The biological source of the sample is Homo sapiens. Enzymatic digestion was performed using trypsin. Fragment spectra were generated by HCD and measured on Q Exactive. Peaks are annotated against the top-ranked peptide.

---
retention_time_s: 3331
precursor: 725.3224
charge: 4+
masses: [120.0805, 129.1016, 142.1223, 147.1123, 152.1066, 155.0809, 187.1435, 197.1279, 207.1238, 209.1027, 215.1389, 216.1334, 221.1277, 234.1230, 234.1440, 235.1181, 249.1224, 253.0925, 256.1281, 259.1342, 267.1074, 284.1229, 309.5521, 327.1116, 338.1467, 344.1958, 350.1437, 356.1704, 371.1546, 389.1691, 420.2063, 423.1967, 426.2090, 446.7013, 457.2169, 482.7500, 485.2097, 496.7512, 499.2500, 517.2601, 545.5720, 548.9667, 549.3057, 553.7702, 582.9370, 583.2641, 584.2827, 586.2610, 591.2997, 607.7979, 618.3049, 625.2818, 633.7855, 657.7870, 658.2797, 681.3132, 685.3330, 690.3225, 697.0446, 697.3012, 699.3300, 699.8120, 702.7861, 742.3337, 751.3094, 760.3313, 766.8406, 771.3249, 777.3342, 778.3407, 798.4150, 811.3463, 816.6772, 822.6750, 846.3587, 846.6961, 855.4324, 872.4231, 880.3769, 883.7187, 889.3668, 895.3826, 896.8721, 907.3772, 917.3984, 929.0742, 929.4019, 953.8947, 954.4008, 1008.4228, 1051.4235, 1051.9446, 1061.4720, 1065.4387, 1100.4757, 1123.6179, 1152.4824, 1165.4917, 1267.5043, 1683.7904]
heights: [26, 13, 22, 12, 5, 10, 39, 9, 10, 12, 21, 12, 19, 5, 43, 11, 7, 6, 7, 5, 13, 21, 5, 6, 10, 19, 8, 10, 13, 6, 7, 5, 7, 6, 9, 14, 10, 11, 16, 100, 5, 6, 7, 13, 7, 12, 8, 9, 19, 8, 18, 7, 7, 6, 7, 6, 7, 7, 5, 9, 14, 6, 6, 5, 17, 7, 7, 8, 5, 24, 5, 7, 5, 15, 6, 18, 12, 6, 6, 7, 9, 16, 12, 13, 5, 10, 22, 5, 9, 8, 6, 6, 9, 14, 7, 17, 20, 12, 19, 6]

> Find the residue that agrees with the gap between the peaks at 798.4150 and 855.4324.
A residue mass of 57.0215, that of glycine (G), matches the observed gap of 57.0174.

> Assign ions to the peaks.
- y1 +K, 147.1123
- y2 +S, 234.1440
- y4 +GE, 420.2063
- y5 +P, 517.2601
- y5 2+, 259.1342
- y6 +T, 618.3049
- y7 +C(cam), 778.3407
- y8 +E, 907.3772
- y9 +T, 1008.4228
- y10 +G, 1065.4387
- y11 +S, 1152.4824
- y12 +D, 1267.5043
- y13 2+ +H, 702.7861
- y14 2+ +P, 751.3094
- y17 2+ +FGS, 896.8721
- y18 2+ +N, 953.8947
- y21 2+ +VGH, 1100.4757
- y23 3+ +HE, 822.6750
- y24 3+ +A, 846.3587
- y25 3+ +F, 895.3826
- y26 3+ +T, 929.0742
- b2 +IT, 215.1389
- b7, 798.4150
- b8 +G, 855.4324
- b9 2+ +H, 496.7512
- b10 2+ +N, 553.7702
- b13 2+ +FGS, 699.3300
- b16 3+ +PHD, 582.9370
- y1-H2O, 129.1016
- y2-H2O, 216.1334
- y5-H2O, 499.2500
- y7-H2O, 760.3313
- y8-H2O, 889.3668
- b2-H2O, 197.1279
- b3-H2O, 344.1958
- b13-H2O 2+, 690.3225
- a2, 187.1435
- internal PG, 155.0809
- internal PH-CO, 207.1238
- internal AH, 209.1027
- internal TF-CO, 221.1277
- internal PH, 235.1181
- internal TF, 249.1224
- internal HD, 253.0925
- internal TPG, 256.1281
- internal HE, 267.1074
- internal PGE, 284.1229
- internal AHE, 338.1467
- internal PHD, 350.1437
- internal FAH, 356.1704
- internal PGES, 371.1546
- internal HEVG, 423.1967
- internal TFAH, 457.2169
- internal FAHE, 485.2097
- F immonium, 120.0805
- y26 3+ isotope, 929.4019
- y18 2+ isotope, 954.4008

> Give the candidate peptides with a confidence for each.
{"ITFAHEVGHNFGSPHDSGTEC(cam)TPGESK": "very high"}

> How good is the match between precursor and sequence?
Theoretical m/z 725.3241; mass error -2.4 ppm.

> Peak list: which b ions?
b2, b7, b8, b9, b10, b13 and b16.